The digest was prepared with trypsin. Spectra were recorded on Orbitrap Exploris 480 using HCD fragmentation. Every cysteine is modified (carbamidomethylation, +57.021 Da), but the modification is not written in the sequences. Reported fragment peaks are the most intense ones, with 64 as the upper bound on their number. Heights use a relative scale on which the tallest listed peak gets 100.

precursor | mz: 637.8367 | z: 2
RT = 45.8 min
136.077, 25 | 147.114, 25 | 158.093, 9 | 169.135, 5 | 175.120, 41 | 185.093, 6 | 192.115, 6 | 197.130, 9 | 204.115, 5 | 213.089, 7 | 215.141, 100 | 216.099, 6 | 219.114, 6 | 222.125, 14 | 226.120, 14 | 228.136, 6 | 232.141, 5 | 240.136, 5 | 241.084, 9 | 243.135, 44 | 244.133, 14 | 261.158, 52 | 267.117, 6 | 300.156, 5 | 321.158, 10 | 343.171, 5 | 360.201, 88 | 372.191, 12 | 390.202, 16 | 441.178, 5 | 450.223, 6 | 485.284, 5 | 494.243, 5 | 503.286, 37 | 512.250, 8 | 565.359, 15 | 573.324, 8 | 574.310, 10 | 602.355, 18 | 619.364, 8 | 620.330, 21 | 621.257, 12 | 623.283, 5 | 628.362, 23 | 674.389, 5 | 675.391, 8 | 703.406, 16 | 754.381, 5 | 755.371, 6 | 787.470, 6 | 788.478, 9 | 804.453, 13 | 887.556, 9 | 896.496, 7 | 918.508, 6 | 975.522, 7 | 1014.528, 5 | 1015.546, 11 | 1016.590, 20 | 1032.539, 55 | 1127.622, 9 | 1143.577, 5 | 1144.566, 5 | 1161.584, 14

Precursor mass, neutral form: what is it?
The neutral mass is 1273.659 Da, from (m/z − 1.00728) × 2.

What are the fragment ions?
| m/z | ion |
|---|---|
| 147.114 | y1 |
| 215.141 | a2 |
| 216.099 | NT internal |
| 243.135 | b2 |
| 244.133 | y2-NH3 |
| 261.158 | y2 |
| 300.156 | b3 |
| 372.191 | y3-H2O |
| 390.202 | y3 |
| 503.286 | y4 |
| 602.355 | y5 |
| 703.406 | y6 |
| 754.381 | b8-H2O |
| 804.453 | y7 |
| 975.522 | y9 |
| 1014.528 | b10 |
| 1032.539 | y10 |
| 1143.577 | y11-H2O |
| 1144.566 | y11-NH3 |
| 1161.584 | y11 |

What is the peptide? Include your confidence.
LEGGNTTVLENK
How sure: very high

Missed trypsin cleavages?
Zero missed sites.

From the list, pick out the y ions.
y1, y2, y3, y4, y5, y6, y7, y9, y10 and y11.